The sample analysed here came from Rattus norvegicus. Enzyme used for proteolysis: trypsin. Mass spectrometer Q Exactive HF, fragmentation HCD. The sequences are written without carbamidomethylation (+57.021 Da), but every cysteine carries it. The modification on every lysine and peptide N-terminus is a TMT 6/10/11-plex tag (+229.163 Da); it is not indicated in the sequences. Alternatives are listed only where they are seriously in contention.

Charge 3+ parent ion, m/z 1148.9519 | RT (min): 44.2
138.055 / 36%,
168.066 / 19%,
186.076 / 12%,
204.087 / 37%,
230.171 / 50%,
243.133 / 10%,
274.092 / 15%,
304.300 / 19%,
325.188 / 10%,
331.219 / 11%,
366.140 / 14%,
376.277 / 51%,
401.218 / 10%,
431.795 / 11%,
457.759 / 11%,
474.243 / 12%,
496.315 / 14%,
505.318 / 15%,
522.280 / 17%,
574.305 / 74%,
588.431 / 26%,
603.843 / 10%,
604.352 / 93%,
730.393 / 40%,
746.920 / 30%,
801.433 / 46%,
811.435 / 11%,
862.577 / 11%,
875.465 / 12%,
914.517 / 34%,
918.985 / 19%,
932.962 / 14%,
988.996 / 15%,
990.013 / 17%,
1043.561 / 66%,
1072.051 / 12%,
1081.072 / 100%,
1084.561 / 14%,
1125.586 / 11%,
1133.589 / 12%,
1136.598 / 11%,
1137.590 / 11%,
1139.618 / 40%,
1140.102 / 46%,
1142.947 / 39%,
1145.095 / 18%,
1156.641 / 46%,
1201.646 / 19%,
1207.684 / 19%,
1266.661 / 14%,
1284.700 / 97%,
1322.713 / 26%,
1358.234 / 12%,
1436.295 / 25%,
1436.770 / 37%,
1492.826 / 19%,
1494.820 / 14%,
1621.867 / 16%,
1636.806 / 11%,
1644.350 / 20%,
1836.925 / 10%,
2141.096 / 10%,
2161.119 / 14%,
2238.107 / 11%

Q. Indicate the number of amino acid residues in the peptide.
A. It contains 25 residues.

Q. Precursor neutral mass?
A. 3443.834 Da, found by subtracting 1.00728 from the m/z and multiplying the difference by 3.

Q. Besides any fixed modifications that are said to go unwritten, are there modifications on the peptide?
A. Negative.

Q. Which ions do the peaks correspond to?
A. 230.171 -> whole tag; 243.133 -> internal LE; 325.188 -> internal PLN; 331.219 -> b1+; 376.277 -> y1+; 431.795 -> y3++; 496.315 -> y4++; 505.318 -> y2+; 574.305 -> b3+; 604.352 -> y6++; 730.393 -> b5+; 746.920 -> y9++; 801.433 -> b6+; 811.435 -> y10++; 862.577 -> y3+; 875.465 -> y11++; 914.517 -> b7+; 918.985 -> y12++; 1043.561 -> b8+; 1072.051 -> y15-H2O++; 1081.072 -> y15++; 1136.598 -> y16-NH3++; 1139.618 -> b9-NH3+; 1142.947 -> precursor-H2O+++; 1145.095 -> y16++; 1156.641 -> b9+; 1201.646 -> y17++; 1207.684 -> y6+; 1284.700 -> b10+; 1322.713 -> y7+; 1358.234 -> y20++; 1436.295 -> y22++; 1492.826 -> y9+; 1494.820 -> b12+; 1621.867 -> y10+; 1836.925 -> y12+; 2161.119 -> y15+; 2238.107 -> b19+

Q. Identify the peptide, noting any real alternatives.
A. TQDGVALEIQPLNSQEGLDSEEKEK
Certainty: 99%